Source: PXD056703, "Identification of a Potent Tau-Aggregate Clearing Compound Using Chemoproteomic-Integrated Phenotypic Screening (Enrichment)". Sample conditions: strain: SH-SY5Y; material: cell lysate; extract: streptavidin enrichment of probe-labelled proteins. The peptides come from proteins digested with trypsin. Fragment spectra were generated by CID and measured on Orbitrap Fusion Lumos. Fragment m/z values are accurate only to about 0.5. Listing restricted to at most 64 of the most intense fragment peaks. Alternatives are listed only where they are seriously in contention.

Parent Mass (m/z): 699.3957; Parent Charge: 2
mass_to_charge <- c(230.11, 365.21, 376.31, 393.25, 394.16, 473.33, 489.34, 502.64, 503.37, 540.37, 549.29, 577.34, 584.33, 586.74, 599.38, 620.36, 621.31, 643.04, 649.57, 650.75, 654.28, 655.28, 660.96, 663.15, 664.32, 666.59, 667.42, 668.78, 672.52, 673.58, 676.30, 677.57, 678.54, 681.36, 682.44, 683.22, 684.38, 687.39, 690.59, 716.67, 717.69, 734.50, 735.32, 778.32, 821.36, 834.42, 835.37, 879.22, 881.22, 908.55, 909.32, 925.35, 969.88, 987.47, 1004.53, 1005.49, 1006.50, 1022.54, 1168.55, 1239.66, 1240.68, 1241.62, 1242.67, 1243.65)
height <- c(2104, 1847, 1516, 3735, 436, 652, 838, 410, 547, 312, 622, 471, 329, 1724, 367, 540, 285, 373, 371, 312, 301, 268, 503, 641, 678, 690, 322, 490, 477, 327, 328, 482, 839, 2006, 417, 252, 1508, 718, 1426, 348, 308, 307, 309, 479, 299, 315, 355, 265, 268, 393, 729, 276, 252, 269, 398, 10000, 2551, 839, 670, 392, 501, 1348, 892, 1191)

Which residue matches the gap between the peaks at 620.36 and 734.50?
A gap of 114.14 fits asparagine (N), residue mass 114.04.

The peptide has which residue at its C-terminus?
Lysine, written K.

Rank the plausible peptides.
[TMT6plex]-YPSSNMLK[TMT6plex]
Match confidence: 99%

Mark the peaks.
- y1, 376.31
- y2, 489.34
- y3, 620.36
- y4, 734.50
- y5, 821.36
- y6, 908.55
- y7, 1005.49
- y7++, 503.37
- b1, 393.25
- b3, 577.34
- b4, 664.32
- b5, 778.32
- b6, 909.32
- b7, 1022.54
- y7-H2O, 987.47
- b7-H2O, 1004.53
- a1, 365.21
- a3, 549.29
- prec-H2O++, 690.59
- b1 iso1, 394.16
- y3 iso1, 621.31
- y7 iso1, 1006.50

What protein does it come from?
Prospero homeobox protein 1 (PROX1, Q92786), residues 597 to 604.

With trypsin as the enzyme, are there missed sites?
None present.

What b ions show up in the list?
b1, b3, b4, b5, b6 and b7.

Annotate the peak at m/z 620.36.
The peak at m/z 620.36 comes from y3, that is, the last 3 residues (MLK), charge 1+.